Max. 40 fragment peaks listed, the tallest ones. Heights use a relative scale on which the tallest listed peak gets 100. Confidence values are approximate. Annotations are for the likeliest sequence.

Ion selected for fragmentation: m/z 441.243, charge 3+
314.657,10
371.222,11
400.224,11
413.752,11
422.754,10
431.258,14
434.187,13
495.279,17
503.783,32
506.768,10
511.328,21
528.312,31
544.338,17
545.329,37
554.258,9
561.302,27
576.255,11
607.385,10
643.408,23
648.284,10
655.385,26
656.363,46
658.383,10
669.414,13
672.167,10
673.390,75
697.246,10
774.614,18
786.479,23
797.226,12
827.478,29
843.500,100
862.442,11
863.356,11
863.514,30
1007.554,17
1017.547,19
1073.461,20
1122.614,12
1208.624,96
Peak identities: {"y8-NH3++": 495.279, "y8++": 503.783, "y4-NH3": 528.312, "y4": 545.329, "y9++": 561.302, "y5-H2O": 655.385, "y5-NH3": 656.363, "y5": 673.390, "y6": 786.479, "y7": 843.500, "y10": 1208.624}
Suggested sequence: LSDYGLQLREK
Confidence: 99%
Elemental formula: C58H96N16O19
Intensity explained: 55%
Bond coverage: 7 of 10
Observed mass: 1320.707 Da

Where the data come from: Cleaved with trypsin. Source instrument: timsTOF Pro.